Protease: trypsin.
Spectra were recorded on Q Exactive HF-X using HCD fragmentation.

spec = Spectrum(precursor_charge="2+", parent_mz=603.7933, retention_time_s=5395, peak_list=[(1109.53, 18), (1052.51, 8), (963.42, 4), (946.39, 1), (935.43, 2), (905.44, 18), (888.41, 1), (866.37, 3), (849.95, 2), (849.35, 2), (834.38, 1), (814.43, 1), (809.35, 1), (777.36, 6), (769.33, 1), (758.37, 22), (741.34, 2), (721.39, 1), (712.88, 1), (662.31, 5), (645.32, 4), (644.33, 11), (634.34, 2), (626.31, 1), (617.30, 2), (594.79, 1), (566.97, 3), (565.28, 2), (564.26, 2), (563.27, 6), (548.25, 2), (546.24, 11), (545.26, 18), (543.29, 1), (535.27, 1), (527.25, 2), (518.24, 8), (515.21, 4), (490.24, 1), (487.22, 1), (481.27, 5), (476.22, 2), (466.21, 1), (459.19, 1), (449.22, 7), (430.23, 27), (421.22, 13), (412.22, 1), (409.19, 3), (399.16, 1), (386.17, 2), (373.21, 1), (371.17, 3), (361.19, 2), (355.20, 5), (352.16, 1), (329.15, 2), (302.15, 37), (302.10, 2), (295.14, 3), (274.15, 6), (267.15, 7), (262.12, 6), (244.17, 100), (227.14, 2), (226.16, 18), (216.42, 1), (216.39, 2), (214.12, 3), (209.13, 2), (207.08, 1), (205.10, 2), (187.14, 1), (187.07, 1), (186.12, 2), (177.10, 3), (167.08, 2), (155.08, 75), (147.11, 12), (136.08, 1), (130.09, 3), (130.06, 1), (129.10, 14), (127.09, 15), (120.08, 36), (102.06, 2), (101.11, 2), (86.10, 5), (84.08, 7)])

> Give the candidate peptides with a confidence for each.
PGFFNVDGEPK, 99%

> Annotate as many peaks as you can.
| m/z | ion |
|---|---|
| 244.17 | y2 |
| 155.08 | b2 |
| 302.15 | b3 |
| 120.08 | Imm-F |
| 430.23 | y4 |
| 758.37 | y7 |
| 1109.53 | y10 |
| 545.26 | y5 |
| 226.16 | y2-H2O |
| 905.44 | y8 |
| 127.09 | a2 |
| 129.10 | y1-H2O |
| 421.22 | a4 |
| 147.11 | y1 |
| 644.33 | y6 |
| 546.24 | b5-NH3 |
| 1052.51 | y9 |
| 518.24 | y9-NH3 2+ |
| 449.22 | b4 |
| 84.08 | Imm-K-NH3 |
| 267.15 | int FF-CO |
| 274.15 | a3 |
| 777.36 | b7 |
| 563.27 | b5 |
| 262.12 | int FN |
| 355.20 | y3-H2O |
| 963.42 | b9 |
| 214.12 | int NV |
| 409.19 | int FFN |
| 371.17 | y7-NH3 2+ |
| 130.09 | y1-NH3 |
| 177.10 | int GF-CO |
| 295.14 | int FF |
| 741.34 | y7-NH3 |
| 476.22 | int FNVD |
| 101.11 | Imm-K |
| 186.12 | int NV-CO |
| 102.06 | Imm-E |
| 302.10 | int DGE |
| 361.19 | int FNV |
| 329.15 | int NVD |
| 527.25 | y5-H2O |
| 227.14 | y2-NH3 |
| 386.17 | int NVDG |
| 205.10 | int GF |
| 935.43 | a9 |
| 352.16 | int GFF |
| 412.22 | y4-H2O |
| 888.41 | y8-NH3 |
| 594.79 | precursor-H2O 2+ |
| 834.38 | b8 |
| 187.07 | int GE |
| 626.31 | y6-H2O |
| 535.27 | a5 |
| 946.39 | b9-NH3 |
| 466.21 | int GFFN |
| 373.21 | y3 |

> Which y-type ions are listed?
y1, y2, y3, y4, y5, y6, y7, y8, y9 and y10.